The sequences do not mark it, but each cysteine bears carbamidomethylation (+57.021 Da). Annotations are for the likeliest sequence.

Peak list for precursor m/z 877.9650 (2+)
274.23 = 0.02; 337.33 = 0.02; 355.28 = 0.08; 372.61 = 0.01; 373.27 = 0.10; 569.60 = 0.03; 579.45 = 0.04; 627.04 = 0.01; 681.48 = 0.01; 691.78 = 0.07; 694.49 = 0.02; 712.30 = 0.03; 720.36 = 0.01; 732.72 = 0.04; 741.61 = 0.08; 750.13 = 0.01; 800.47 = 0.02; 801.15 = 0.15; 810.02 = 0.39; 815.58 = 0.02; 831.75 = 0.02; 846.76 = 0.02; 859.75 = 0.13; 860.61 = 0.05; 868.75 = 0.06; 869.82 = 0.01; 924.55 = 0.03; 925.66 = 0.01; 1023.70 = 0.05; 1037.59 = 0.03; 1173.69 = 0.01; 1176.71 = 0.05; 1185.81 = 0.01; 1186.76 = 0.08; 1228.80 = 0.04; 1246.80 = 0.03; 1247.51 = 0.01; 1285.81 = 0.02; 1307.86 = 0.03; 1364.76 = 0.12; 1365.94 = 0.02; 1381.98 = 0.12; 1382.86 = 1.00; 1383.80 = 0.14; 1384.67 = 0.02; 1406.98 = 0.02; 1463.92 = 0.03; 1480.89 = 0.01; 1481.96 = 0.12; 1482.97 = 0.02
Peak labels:
579.45	y5
694.49	y6 +D
924.55	y8 +TE
1023.70	y9 +V
1186.76	y10 +Y
1382.86	y12 +PV
1481.96	y13 +V
741.61	y13^2+
810.02	y14^2+ +H
373.27	b3 +K[+8.0142]HV
569.60	b5 +PV
831.75	b7 +YV
1176.71	b10 +TED
1307.86	b11 +M
1406.98	b12 +V
1364.76	y12-H2O
355.28	b3-H2O
801.15	b14^2+ or y14-H2O^2+
925.66	y8 13C
1365.94	y12-H2O 13C
1383.80	y12 13C
1482.97	y13 13C
Putative peptide: K[+8.0142]HVPVYVTEDMVGHK[+8.0142] (99%)
PTMs: a heavy SILAC label on K1 and a heavy SILAC label on K15; Molecular formula: C66[13C]12H123N17[15N]4O22S; Intensity explained: 75%; Bonds covered: 10 of 14; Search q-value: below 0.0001; From protein: Small ribosomal subunit protein uS19 (rpsS, A6QJ88); Protein positions: 56-70; Taxon: Staphylococcus aureus; Observed mass: 1753.915 Da; Residues whose order the peaks leave open: P4-V5, T8-E9, G13-K15

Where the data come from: The sample analysed here came from Staphylococcus aureus subsp. aureus str. Newman. Recorded for this sample: strain: Newman; material: cells; medium: chemically defined medium without methionine; treatment: methionine addition after methionine deprivation; dose: 10 mM methionine. Cleaved with trypsin. MS2 resolution: low (0.5 m/z tolerance).